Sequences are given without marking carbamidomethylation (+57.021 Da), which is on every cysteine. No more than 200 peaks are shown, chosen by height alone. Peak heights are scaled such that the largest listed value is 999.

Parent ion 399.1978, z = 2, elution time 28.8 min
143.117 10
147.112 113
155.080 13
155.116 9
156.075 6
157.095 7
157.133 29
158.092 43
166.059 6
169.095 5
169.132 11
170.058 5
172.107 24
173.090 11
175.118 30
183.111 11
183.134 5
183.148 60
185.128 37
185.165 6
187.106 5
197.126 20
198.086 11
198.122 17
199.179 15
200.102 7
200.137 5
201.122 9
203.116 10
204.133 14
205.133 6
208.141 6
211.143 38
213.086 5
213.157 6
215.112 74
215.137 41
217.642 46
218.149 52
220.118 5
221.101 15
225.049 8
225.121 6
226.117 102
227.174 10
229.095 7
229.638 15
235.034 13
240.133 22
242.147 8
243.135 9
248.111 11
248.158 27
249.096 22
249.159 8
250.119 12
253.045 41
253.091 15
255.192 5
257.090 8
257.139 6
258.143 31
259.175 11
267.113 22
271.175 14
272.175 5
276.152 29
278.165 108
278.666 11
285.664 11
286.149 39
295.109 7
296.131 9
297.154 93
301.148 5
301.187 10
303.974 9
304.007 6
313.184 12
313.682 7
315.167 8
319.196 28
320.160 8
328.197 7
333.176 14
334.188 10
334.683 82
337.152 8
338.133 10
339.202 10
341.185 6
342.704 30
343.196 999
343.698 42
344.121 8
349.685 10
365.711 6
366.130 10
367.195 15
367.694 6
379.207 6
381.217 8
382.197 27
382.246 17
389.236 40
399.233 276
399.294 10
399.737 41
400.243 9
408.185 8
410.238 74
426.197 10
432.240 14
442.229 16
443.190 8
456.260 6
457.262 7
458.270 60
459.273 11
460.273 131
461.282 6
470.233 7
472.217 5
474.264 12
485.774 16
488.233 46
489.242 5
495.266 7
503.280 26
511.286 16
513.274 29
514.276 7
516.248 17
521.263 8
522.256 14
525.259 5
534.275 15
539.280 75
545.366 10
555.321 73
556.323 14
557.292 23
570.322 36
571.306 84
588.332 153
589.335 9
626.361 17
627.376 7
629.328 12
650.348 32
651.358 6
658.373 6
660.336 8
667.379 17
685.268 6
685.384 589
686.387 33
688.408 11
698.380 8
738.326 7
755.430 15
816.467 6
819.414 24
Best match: M[+15.9949]FAVDAK
Assignment confidence: 0.90
PTMs: oxidation on M1 | Molecular formula: C35H56N8O11S | Calculated mass: 796.3789 Da | Error: +2.7 ppm | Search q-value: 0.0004 | Source protein: Elongation factor-like GTPase 1 (EFL1, A0AAA9TE99) | Taxon: Bos taurus
Identified fragments: y1 147.112, y2 218.149, y6 650.348, y5 503.280, a2 267.113, prec-64(2+) 367.195, y4 432.240, y3 333.176, y2-17 201.122, y3-18 315.167, b2 295.109, prec-64(2+) M+1 367.694, y2-18 200.137
Another precursor seems to contribute: IPQALEK, charge 2, m/z 399.74; its peaks: b2 211.143, y2 276.152, b3 339.202, y3 389.236, b4 410.238, y4 460.273, y5 588.332, y6 685.384

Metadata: Organism of origin: Bos taurus. Holstein bull calves were fed a high or moderate plane of nutrition for the first 12 weeks of life. Testes parenchyma proteomes were compared to see how early life nutrition affects testicular development. The sample: material: testes parenchyma. Protein digestion was performed with trypsin. Recorded with HCD fragmentation (instrument: Q Exactive).